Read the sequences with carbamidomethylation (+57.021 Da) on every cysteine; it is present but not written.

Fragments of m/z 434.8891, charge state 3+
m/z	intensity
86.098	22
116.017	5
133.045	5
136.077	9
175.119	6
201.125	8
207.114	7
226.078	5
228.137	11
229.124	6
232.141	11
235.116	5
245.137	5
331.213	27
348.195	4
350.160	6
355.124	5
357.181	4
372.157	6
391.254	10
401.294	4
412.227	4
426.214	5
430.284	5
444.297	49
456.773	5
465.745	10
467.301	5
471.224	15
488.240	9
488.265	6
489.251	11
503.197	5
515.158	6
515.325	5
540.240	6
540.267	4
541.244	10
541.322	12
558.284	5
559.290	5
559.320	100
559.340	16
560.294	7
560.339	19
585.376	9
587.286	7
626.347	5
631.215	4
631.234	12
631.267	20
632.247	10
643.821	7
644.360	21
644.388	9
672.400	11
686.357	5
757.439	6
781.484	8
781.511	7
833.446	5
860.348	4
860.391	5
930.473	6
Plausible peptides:
  VQENCIDLVGR: 99%
Modifications: only the fixed ones; Theoretical neutral mass: 1301.6398 Da; Error: +4.4 ppm; Share of listed intensity explained: 46%; Protein match: Splicing factor 3B subunit 1 (SF3B1, O75533); Species: Homo sapiens; Observed mass: 1301.645 Da; Stretches of unproven order: V1-Q2
Peak assignments: 86.10 is L/I immonium, 133.05 is C(cam) immonium, 175.12 is y1, 228.14 is b2, 232.14 is y2, 331.21 is y3, 357.18 is b3, 372.16 is QEN internal, 444.30 is y4, 471.22 is b4, 503.20 is NCID internal, 541.32 is y5-H2O, 559.32 is y5, 631.27 is b5, 672.40 is y6

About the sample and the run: Organism: Homo sapiens. Conditions of this sample: strain: 585A1 induced pluripotent stem cell line; material: cells. Protease: trypsin. Acquisition was done on TripleTOF 5600.